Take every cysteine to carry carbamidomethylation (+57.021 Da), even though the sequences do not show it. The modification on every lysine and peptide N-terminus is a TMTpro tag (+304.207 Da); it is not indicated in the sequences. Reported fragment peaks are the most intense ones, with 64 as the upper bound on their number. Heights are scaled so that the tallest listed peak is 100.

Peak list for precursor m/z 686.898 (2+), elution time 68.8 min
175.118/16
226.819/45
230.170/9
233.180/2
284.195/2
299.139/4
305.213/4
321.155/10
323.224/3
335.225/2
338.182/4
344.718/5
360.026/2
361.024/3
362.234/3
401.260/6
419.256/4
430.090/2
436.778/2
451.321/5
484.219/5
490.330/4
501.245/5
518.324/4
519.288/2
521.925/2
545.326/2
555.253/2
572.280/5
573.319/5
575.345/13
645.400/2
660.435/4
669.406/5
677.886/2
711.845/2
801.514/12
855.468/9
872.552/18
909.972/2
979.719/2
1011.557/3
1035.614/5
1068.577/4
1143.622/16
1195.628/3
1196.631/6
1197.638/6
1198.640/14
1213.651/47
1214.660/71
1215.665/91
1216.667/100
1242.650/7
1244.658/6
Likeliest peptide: GGVGLIAYYR
Estimated confidence: strong
Alternatives: GGVGIIAYYR [very weak]
Leucine and isoleucine cannot be told apart here.
Monoisotopic mass: 1371.7835 Da
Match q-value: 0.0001
Source protein: Putative GTP cyclohydrolase, riboflavin biosynthesis (Bd1533, Q6MMU0)
Measured neutral mass: 1371.781 Da
Stretches of unproven order: none
Assigned peaks (best match): 175.118 y1, 305.213 tag ion, 321.155 y2-NH3, 338.182 y2, 362.234 b1, 419.256 b2, 484.219 y3-NH3, 490.330 a3, 501.245 y3, 518.324 b3, 555.253 y4-NH3, 572.280 y4, 575.345 b4, 677.886 precursor-H2O^2, 801.514 b6, 855.468 y7, 872.552 b7, 1011.557 y9, 1035.614 b8

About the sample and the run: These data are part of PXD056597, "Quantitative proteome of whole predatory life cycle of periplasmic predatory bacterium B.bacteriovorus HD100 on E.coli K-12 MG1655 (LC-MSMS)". The sample derives from Bdellovibrio bacteriovorus HD100. Experimental condition: strain: HD100 and K-12 MG1655; material: cell pellet; genotype: wild type; medium: Ca/HEPES buffer. Protease used: trypsin. The instrument used was Orbitrap Fusion Lumos.